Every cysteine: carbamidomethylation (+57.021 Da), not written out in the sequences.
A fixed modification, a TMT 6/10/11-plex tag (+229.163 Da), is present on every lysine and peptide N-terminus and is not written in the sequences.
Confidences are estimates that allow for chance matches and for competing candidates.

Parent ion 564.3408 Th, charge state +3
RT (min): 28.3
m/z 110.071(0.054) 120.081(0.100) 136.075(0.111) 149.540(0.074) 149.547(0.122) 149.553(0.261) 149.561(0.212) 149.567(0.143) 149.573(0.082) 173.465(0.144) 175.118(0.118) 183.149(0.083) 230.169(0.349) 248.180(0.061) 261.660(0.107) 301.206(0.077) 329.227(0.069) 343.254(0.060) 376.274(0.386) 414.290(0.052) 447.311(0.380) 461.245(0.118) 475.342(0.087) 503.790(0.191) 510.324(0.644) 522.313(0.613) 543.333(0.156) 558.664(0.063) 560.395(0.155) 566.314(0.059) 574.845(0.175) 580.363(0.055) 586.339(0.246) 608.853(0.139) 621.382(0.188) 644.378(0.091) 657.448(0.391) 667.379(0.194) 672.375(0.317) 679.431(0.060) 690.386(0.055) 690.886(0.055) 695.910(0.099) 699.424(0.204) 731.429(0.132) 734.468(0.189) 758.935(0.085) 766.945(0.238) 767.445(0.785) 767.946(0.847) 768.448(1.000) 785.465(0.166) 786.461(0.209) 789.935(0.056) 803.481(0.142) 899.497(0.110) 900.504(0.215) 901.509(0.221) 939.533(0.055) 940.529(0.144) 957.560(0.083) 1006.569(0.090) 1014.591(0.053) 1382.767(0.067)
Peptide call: not identified

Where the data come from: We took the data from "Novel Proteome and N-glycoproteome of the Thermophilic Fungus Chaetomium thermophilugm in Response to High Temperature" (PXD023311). Taxonomy: Thermochaetoides thermophila. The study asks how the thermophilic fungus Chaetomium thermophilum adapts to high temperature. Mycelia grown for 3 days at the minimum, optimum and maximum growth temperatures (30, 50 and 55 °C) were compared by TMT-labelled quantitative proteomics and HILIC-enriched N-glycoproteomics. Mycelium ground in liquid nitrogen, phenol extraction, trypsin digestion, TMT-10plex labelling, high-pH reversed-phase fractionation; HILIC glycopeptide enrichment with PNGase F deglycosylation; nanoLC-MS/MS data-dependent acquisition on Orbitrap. Sample details: strain: CGMCC 3.17990; material: mycelium; medium: CCM medium; time: 3 days growth; temperature: 30, 50 and 55 °C mixed in one TMT set; fraction: 6. For digestion, trypsin was used. Fragmentation: HCD; instrument: Q Exactive Plus.